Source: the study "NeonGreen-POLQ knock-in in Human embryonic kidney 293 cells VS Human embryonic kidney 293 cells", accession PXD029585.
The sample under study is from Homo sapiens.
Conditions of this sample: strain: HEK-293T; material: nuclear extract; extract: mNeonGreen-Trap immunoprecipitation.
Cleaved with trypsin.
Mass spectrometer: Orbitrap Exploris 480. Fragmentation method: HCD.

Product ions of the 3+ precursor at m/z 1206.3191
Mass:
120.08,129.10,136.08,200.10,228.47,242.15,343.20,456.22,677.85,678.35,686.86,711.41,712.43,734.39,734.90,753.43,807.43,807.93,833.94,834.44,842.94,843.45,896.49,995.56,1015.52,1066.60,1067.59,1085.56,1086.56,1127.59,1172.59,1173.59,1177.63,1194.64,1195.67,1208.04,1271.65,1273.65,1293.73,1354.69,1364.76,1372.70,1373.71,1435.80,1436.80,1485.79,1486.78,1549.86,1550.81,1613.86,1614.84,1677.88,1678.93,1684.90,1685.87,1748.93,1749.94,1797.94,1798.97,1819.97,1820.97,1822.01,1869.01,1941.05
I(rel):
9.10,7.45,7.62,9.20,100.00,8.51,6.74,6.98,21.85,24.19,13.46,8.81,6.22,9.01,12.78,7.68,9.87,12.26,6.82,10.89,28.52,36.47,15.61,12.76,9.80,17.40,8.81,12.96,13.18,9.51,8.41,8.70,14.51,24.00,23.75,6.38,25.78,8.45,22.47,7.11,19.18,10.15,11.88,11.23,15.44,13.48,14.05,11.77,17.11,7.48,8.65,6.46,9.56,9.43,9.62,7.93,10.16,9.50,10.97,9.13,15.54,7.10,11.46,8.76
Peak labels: 129.10 = y1-H2O, 200.10 = internal QA, 242.15 = internal LQ, 343.20 = internal TLQ, 677.85 = b13-H2O++, 678.35 = b13-H2O++ 13C, 686.86 = b13++, 711.41 = y6, 734.39 = b14-H2O++, 734.90 = b14-H2O++ 13C, 807.43 = b15++, 807.93 = b15++ 13C, 833.94 = b16-H2O++, 834.44 = b16-NH3++, 842.94 = b16++, 843.45 = b16++ 13C, 896.49 = y8, 995.56 = y9, 1066.60 = y10, 1085.56 = b10, 1086.56 = b10 13C, 1172.59 = b11, 1173.59 = b11 13C, 1177.63 = y11-NH3, 1194.64 = y11, 1271.65 = b12, 1293.73 = y12, 1354.69 = b13-H2O, 1364.76 = y13, 1372.70 = b13, 1373.71 = b13 13C, 1435.80 = y14, 1436.80 = y14 13C, 1485.79 = b14, 1486.78 = b14 13C, 1549.86 = y15, 1613.86 = b15, 1684.90 = b16, 1748.93 = y17, 1749.94 = y17 13C, 1819.97 = y18, 1820.97 = y18 13C, 1869.01 = b18
Top hit: SLEDALRQTASVTLQAIAAQNAAVQAVNAHSNILK, very strong
Theoretical neutral mass: 3615.9333 Da
Share of listed intensity explained: 67%
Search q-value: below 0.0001
Source protein: MICOS complex subunit MIC60 (IMMT, Q16891)
Measured neutral mass: 3615.935 Da